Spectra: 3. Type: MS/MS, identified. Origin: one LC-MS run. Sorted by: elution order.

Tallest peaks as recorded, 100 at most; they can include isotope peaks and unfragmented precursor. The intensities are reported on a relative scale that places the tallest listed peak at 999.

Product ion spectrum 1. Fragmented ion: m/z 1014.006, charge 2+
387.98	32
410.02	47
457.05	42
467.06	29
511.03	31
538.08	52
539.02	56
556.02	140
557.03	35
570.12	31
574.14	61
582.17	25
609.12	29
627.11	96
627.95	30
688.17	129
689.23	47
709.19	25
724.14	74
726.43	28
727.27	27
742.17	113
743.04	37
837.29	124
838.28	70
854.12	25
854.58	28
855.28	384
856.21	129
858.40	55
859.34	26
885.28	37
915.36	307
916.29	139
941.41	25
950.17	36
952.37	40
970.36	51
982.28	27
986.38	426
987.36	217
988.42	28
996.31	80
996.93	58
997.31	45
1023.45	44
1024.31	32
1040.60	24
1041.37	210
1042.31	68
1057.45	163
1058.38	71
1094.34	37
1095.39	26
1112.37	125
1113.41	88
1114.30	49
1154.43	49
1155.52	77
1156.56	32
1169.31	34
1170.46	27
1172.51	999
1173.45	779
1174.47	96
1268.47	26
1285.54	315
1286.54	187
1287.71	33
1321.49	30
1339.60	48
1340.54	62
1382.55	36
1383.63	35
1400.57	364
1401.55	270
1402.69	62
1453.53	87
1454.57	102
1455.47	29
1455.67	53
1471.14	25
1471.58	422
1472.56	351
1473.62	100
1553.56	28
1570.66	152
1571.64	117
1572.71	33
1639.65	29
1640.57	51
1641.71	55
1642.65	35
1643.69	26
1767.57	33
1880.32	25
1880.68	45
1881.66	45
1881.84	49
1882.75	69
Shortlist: {"GAEQAVADIN[Deamidated]AAGGINGEQIK": "99%"}
Order not shown by the fragments: G1-E3, Q4-A5, G14-I15, G17-E18
What each peak is:
- 387.98: y3
- 457.05: b5
- 538.08: b6-H2O
- 539.02: b6-NH3
- 556.02: b6
- 557.03: b6 M+1
- 574.14: y5
- 609.12: b7-H2O
- 627.11: b7
- 627.95: b7 M+1
- 688.17: y6
- 689.23: y6 M+1
- 724.14: b8-H2O
- 742.17: b8
- 743.04: b8 M+1
- 837.29: b9-H2O
- 855.28: b9
- 856.21: b9 M+1
- 858.40: y8
- 859.34: y8 M+1
- 885.28: y18^2
- 915.36: y9
- 916.29: y9 M+1
- 952.37: b10-H2O
- 970.36: b10
- 986.38: y10
- 987.36: y10 M+1
- 1041.37: b11
- 1042.31: b11 M+1
- 1057.45: y11
- 1058.38: y11 M+1
- 1094.34: b12-H2O
- 1112.37: b12
- 1113.41: b12 M+1
- 1154.43: y12-H2O
- 1155.52: y12-NH3
- 1156.56: y12-NH3 M+1
- 1169.31: b13
- 1170.46: b13 M+1
- 1172.51: y12
- 1173.45: y12 M+1
- 1268.47: y13-NH3
- 1285.54: y13
- 1286.54: y13 M+1
- 1321.49: b15-H2O
- 1339.60: b15
- 1382.55: y14-H2O
- 1400.57: y14
- 1401.55: y14 M+1
- 1453.53: b16
- 1454.57: y15-NH3
- 1455.47: y15-NH3 M+1
- 1471.58: y15
- 1472.56: y15 M+1
- 1553.56: y16-NH3
- 1570.66: y16
- 1571.64: y16 M+1
- 1639.65: b18
- 1767.57: b19
- 1880.68: b20
- 1881.66: b20 M+1

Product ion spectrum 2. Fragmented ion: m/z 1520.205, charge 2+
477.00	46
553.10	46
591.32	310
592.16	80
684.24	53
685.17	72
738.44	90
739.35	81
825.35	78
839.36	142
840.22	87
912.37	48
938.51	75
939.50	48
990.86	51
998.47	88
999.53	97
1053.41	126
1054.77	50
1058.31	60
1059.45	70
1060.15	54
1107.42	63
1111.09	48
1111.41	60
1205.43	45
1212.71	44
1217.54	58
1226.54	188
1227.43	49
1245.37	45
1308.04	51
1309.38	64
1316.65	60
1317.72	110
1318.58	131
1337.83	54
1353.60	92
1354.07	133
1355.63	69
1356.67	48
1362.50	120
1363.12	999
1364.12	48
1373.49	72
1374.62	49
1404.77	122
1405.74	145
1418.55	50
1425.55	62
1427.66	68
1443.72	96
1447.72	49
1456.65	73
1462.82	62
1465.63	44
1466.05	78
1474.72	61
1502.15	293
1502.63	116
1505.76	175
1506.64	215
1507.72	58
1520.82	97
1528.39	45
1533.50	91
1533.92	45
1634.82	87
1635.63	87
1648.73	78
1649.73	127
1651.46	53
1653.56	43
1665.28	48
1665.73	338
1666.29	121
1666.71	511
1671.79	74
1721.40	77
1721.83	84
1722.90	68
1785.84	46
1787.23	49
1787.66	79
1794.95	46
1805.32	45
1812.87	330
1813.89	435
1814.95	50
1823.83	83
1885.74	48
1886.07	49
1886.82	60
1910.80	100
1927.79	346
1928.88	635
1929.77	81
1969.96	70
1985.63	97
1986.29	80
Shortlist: {"GQEPGTDAEILDFC[Carbamidomethyl]TSTYDVTFPIFSK with an M+1 precursor": "99%"}
Order not shown by the fragments: G1-E3, P4-D7, A8-I10, T17-Y18, P23-K27
What each peak is:
- 553.10: b6-NH3
- 591.32: y5
- 592.16: y5 M+1
- 685.17: b7
- 738.44: y6
- 839.36: y7
- 840.22: y7 M+1
- 938.51: y8
- 939.50: y8 M+1
- 998.47: b10
- 1053.41: y9
- 1111.41: b11
- 1226.54: b12
- 1227.43: b12 M+1
- 1317.72: y11
- 1353.60: y24-H2O^2
- 1355.63: b13-H2O
- 1363.12: y24^2
- 1373.49: b13
- 1374.62: b13 M+1
- 1404.77: y12
- 1505.76: y13
- 1533.50: b14
- 1634.82: b15
- 1635.63: b15 M+1
- 1648.73: y14-NH3
- 1665.73: y14
- 1721.83: b16
- 1722.90: b16 M+1
- 1812.87: y15
- 1813.89: y15 M+1
- 1910.80: y16-NH3
- 1927.79: y16
- 1985.63: b18

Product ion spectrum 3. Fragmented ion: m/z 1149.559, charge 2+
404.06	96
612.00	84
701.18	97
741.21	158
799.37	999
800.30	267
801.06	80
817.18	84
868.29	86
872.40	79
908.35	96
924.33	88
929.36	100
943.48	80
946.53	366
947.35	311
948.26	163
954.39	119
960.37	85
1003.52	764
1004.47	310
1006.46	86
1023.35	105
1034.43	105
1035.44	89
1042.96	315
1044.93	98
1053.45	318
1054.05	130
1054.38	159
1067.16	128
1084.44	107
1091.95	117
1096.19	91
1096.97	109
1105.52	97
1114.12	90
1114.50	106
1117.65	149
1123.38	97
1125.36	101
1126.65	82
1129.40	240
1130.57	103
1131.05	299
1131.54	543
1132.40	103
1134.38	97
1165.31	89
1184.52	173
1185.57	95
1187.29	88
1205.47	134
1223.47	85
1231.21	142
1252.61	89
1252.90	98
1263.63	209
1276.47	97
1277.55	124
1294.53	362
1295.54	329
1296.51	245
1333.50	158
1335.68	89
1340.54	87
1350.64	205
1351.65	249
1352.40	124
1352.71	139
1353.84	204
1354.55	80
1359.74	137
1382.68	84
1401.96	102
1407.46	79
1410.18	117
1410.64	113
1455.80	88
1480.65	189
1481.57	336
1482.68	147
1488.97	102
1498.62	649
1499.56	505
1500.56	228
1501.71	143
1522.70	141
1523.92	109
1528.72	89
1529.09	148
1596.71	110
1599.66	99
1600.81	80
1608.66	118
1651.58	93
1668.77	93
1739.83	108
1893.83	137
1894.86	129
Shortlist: {"TDAAAEAADMSLFGFPNLASLGK with an M+1 precursor": "90%"}
Order not shown by the fragments: T1-A8, L12-F13, P16-A19, S20-K23
What each peak is:
- 701.18: b8
- 799.37: y8
- 800.30: y8 M+1
- 929.36: b10-H2O
- 946.53: y9
- 1003.52: y10
- 1004.47: y10 M+1
- 1034.43: b11
- 1129.40: b12-H2O
- 1130.57: b12-H2O M+1
- 1263.63: y12
- 1276.47: b13-H2O
- 1294.53: b13
- 1295.54: b13 M+1
- 1333.50: b14-H2O
- 1350.64: y13
- 1351.65: b14
- 1480.65: b15-H2O
- 1481.57: y14
- 1482.68: y14 M+1
- 1498.62: b15
- 1499.56: b15 M+1
- 1596.71: y15
- 1893.83: b19
- 1894.86: b19 M+1

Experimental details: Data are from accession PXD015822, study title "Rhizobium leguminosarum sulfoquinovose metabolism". The specimen is from Rhizobium cf. leguminosarum. Conditions of this sample: material: whole cell lysate; treatment: sulfoquinovose. Cleavage enzyme: trypsin. Which instrument and fragmentation? LTQ Orbitrap Elite and CID. Low-resolution MS/MS; allow 0.5 m/z on fragment masses.